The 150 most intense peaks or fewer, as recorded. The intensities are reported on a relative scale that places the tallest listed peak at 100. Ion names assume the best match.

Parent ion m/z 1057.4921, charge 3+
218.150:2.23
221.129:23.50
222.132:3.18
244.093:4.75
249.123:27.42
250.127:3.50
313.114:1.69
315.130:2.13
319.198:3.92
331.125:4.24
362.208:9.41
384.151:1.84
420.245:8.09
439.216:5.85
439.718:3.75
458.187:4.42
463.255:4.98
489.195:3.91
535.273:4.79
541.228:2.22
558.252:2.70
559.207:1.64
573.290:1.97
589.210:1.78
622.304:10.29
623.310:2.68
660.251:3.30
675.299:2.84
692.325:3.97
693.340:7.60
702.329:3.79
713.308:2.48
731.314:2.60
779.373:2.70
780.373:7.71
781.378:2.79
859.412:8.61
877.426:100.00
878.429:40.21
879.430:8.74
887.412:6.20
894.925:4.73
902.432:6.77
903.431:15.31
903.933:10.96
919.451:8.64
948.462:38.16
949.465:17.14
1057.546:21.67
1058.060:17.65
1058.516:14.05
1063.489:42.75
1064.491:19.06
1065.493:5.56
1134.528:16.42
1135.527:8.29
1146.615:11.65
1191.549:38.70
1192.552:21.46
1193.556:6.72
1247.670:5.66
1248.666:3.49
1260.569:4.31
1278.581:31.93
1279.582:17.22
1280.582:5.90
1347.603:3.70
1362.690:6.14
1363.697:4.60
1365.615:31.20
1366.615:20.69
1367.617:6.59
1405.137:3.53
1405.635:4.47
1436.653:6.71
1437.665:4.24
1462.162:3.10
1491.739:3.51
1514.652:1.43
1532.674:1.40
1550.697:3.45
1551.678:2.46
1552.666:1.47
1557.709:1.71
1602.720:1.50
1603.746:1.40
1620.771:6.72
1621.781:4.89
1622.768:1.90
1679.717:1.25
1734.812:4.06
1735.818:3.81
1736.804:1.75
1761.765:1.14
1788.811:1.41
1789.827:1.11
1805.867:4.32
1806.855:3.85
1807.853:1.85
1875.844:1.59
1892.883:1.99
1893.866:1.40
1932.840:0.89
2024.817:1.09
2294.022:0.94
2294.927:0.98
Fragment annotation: y2 +AK (218.150), y3 +T (319.198), y4 +T (420.245), y5 +D (535.273), y6 +S (622.304), y7 +A (693.340), y8 +S (780.373), y9 +P (877.426), y9^2 (439.216), y10 +A (948.462), y11 +D (1063.489), y12 +A (1134.528), y13 +G (1191.549), y14 +S (1278.581), y15 +S (1365.615), y16 +A (1436.653), y17 +N (1550.697), y28^2 (1405.137), b2 +TF (249.123), b3 +L (362.208), b4 +T (463.255), b6 +ND (692.325), b8 +QV (919.451), b10 +KV (1146.615), b11 +T (1247.670), b12 +D (1362.690), b13 +E (1491.739), b14 +E (1620.771), b15 +N (1734.812), b16 +A (1805.867), b16^2 (903.431), b17 +S (1892.883), b22 (2294.022), y9-H2O (859.412), y14-H2O (1260.569), y15-H2O (1347.603), y17-H2O (1532.674), b6-NH3 (675.299), b8-NH3 (902.432), b14-NH3 (1603.746), b16-NH3^2 (894.925), b17-NH3 (1875.844), a2 (221.129), int. DQ (244.093), int. TND-H2O (313.114), int. ENA (315.130), int. TND (331.125), int. PSASD (458.187), a2 iso1 (222.132), b2 iso1 (250.127), y9^2 iso1 (439.718), y6 iso1 (623.310), y8 iso1 (781.378), y9 iso1 (878.429), y9 iso2 (879.430), b16^2 iso1 (903.933), y10 iso1 (949.465), y11 iso1 (1064.491), y11 iso2 (1065.493), y12 iso1 (1135.527), y13 iso1 (1192.552), y13 iso2 (1193.556), b11 iso1 (1248.666), y14 iso1 (1279.582), y14 iso2 (1280.582), b12 iso1 (1363.697), y15 iso1 (1366.615), y15 iso2 (1367.617), y28^2 iso1 (1405.635), y16 iso1 (1437.665), b14 iso1 (1621.781), b15 iso1 (1735.818)
Proposed sequence: TFLTNDQVKVTDEENASSGADAPSASDTTAK
Confidence: 0.99
Modifications: none
Molecular formula: C130H208N36O56
Calculated monoisotopic mass: 3169.4535 Da
Intensity explained: 87%
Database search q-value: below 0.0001
Neutral mass: 3169.454 Da

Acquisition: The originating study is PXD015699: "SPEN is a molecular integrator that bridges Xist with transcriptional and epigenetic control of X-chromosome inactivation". Biological source: Mus musculus. Experimental condition: material: nuclear extract; extract: GFP-trap immunoprecipitate. The enzyme used for digestion was trypsin. Mass spectrometer: Q Exactive HF-X. Fragmentation method: HCD.